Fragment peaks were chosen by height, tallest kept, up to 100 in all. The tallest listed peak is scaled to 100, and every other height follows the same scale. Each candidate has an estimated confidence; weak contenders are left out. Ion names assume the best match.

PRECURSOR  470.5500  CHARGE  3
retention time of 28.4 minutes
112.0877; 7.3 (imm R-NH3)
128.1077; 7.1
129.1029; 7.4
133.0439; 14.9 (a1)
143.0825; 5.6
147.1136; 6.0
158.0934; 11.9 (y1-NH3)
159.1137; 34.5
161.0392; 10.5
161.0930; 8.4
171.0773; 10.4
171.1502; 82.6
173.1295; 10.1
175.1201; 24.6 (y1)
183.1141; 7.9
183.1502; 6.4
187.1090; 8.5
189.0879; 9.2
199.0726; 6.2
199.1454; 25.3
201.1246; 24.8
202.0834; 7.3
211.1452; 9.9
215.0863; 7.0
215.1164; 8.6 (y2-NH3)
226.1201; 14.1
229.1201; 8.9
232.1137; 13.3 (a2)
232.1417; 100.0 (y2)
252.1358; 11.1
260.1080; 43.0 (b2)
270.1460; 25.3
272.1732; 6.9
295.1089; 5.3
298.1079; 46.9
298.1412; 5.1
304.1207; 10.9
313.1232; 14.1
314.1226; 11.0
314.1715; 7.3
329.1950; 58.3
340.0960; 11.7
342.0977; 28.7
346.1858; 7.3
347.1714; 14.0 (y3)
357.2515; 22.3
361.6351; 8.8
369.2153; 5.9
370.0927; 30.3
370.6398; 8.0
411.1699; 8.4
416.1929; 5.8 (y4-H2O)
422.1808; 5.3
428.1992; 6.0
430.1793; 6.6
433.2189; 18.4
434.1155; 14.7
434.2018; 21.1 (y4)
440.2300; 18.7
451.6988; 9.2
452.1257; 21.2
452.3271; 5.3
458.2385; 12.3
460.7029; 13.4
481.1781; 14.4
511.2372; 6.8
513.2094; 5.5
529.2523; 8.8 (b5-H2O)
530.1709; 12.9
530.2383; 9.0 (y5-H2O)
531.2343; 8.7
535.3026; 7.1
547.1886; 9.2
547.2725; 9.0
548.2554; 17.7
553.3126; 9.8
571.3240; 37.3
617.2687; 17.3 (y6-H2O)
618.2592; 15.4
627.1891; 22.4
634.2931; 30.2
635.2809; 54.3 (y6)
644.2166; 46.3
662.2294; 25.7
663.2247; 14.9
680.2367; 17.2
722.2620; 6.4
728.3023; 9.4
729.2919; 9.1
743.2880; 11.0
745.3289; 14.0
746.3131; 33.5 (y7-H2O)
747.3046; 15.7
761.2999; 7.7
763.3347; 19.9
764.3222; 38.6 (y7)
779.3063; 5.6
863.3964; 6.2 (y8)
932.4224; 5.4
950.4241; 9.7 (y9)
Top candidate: C[Carbamidomethyl]VVTSVESNSN[Deamidated]GR (confidence 80%) or C[Carbamidomethyl]VVTSVESN[Deamidated]SNGR (confidence 15%)
Protein: Pleckstrin (PLEK, P08567)
Organism: Homo sapiens
Measured neutral mass: 1408.628 Da

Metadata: The sample material stems from Homo sapiens. Tandem mass spectra were obtained by HCD.